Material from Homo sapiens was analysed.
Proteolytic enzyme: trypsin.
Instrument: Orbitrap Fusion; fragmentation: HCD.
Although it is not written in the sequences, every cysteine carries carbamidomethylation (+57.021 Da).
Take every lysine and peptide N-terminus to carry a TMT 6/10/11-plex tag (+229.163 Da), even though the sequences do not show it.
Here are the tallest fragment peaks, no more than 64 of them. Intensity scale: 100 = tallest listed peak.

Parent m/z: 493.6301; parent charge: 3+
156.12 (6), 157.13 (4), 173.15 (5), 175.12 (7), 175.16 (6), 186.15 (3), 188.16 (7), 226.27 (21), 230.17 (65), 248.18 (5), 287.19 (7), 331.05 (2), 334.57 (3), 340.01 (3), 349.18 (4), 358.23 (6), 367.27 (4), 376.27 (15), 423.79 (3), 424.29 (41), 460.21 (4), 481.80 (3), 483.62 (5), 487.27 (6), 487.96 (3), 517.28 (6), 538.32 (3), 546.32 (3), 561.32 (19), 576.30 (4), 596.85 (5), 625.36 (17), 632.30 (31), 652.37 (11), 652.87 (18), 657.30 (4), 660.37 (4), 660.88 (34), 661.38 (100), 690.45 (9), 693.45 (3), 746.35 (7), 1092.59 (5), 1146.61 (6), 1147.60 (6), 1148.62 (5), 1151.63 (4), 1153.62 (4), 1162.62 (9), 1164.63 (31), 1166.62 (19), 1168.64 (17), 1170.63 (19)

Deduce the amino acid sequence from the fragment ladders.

From precursor m/z 493.6301 and charge 3+, the neutral mass comes to 1477.868 Da.

Here is the b series, read from the N-terminus and starting from a proton (1.007):
b1 287.19: +286.18 = G with the terminal +229.16
b3 517.28: +230.09 = a gap that may be E + T, or M + V (this step gives no order)
b4 632.30: +115.02 = D
b5 746.35: +114.05 = N
From the final b ion to the whole peptide (MH+ minus water): 714.52 = a mass that would fit K(+229.16) + K(+229.16)

Result: G<gap 230.09>DN<gap 714.52>, incomplete where a mass is shown.

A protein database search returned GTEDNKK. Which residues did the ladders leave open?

TE weighs 230.090, for the gap of 230.09.
K[+229.1629]K[+229.1629] weighs 714.516, for the gap of 714.52.
The whole peptide comes to 1477.871 Da, against 1477.868 measured.

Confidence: very strong
Identified fragments:
376.27  y1
367.27  y2^2+
424.29  y3^2+
481.80  y4^2+
546.32  y5^2+
596.85  y6^2+
287.19  b1
517.28  b3
632.30  b4
746.35  b5
230.17  tag ion